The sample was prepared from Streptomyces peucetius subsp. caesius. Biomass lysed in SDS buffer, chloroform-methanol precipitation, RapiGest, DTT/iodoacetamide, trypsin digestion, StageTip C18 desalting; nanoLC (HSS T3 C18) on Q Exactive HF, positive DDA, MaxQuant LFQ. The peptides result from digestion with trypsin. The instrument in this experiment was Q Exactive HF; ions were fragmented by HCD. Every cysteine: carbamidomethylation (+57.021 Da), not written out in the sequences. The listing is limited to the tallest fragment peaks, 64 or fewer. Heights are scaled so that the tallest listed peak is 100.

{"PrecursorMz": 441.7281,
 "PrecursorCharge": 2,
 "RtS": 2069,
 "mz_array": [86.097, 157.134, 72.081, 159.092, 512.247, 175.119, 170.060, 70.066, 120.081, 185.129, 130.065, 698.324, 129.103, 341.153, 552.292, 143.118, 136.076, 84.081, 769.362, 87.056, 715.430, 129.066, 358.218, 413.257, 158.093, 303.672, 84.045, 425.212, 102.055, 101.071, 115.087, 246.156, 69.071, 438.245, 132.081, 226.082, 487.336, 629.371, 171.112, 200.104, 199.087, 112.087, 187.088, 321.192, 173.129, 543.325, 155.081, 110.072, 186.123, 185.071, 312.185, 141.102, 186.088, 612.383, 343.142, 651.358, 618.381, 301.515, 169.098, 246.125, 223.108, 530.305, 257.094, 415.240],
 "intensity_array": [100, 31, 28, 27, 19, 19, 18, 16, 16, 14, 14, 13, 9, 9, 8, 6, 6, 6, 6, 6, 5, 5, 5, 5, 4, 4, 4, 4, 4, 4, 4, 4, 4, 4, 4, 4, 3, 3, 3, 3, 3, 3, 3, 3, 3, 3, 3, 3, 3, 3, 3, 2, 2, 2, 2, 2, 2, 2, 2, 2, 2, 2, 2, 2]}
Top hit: IAWSSYR
Estimated confidence: 99%
Other contenders: none close
Theoretical neutral mass: 881.4396 Da
Share of listed intensity explained: 50%
Bonds covered: 5 of 6
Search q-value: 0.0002
Precursor neutral mass: 881.442 Da
Ions assigned: {"L/I immonium": 86.097, "R-NH3 immonium": 112.087, "Y immonium": 136.076, "a2": 157.134, "y1-NH3": 158.093, "W immonium": 159.092, "y1": 175.119, "b2": 185.129, "y5-NH3²⁺": 341.153, "y3": 425.212, "y4": 512.247, "y5": 698.324, "y6": 769.362}